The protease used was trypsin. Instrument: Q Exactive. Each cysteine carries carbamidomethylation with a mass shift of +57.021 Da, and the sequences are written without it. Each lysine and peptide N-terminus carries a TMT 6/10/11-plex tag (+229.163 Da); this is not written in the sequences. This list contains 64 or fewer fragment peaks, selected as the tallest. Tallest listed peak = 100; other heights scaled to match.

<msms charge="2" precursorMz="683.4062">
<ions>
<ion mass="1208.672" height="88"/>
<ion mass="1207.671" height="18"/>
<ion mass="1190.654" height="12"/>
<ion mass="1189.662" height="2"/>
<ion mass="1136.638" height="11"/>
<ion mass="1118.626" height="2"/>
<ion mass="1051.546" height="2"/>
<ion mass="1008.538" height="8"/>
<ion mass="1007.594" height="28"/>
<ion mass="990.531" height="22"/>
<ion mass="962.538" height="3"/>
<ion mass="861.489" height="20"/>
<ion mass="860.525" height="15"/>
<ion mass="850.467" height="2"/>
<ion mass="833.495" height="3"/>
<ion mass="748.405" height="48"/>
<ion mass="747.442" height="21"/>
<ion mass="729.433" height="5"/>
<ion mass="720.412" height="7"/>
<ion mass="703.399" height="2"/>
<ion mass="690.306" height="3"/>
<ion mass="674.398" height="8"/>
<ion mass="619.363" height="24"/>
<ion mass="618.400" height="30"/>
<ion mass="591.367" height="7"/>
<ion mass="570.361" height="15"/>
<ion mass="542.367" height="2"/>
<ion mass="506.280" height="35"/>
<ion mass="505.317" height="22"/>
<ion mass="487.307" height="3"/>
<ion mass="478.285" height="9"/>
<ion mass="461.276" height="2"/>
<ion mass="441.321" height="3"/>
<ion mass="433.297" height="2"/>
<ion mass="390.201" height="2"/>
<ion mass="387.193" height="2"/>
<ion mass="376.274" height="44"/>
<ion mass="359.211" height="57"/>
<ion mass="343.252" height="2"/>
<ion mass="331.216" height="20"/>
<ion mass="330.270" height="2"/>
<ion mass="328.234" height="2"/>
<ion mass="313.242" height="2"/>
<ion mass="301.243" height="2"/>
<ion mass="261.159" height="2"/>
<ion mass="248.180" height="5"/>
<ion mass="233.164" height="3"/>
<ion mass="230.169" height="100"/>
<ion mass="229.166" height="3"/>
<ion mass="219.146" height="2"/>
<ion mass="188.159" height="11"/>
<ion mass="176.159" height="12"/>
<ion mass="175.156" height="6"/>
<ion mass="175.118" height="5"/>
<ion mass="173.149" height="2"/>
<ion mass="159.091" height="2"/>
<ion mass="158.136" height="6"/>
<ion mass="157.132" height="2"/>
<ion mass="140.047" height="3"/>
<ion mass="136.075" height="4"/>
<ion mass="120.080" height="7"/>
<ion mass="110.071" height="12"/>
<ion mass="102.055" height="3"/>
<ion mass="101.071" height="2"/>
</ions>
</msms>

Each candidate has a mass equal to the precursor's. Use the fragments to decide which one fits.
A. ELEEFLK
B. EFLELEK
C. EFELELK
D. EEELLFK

Answer: B
Matched b and y ions per candidate: 4 for A, 12 for B, 8 for C and 4 for D.

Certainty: near certain, 99%
Peak assignments: 376.274 = y(1), 505.317 = y(2), 618.400 = y(3), 747.442 = y(4), 860.525 = y(5), 1007.594 = y(6), 359.211 = b(1), 506.280 = b(2), 619.363 = b(3), 748.405 = b(4), 861.489 = b(5), 990.531 = b(6), 487.307 = y(2)-H2O, 729.433 = y(4)-H2O, 331.216 = a(1), 478.285 = a(2), 591.367 = a(3), 720.412 = a(4), 833.495 = a(5), 962.538 = a(6), 674.398 = parent-H2O++, 233.164 = internal FL-CO, 261.159 = internal FL, 390.201 = internal FLE, 102.055 = imm E, 120.080 = imm F, 230.169 = whole tag